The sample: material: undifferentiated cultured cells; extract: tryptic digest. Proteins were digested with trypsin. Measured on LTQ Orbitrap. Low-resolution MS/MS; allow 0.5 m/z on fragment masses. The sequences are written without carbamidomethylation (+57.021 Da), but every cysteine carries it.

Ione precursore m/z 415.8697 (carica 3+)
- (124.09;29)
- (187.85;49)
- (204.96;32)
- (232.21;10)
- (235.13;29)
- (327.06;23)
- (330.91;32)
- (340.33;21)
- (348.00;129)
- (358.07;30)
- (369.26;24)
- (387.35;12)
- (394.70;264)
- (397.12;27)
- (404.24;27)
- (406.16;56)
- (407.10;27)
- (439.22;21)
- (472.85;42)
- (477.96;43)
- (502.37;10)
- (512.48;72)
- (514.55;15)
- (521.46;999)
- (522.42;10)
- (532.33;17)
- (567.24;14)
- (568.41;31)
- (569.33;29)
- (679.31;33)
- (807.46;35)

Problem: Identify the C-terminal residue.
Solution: Arginine (R).

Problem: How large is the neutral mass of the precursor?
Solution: It is 1244.587 Da, since (m/z − 1.00728) × 3 gives that value.

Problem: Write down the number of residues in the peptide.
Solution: 10 residues long.

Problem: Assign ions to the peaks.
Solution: b2 at 204.96, y2 at 232.21, y5^2+ at 340.33, y8^3+ at 348.00, y3 at 369.26, y6^2+ at 404.24, y7^2+ at 472.85, y8^2+ at 521.46, y4 at 532.33, b5 at 567.24, y5 at 679.31, y6 at 807.46

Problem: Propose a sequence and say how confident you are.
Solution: GM[+15.9949]PHKFYHGR (99%)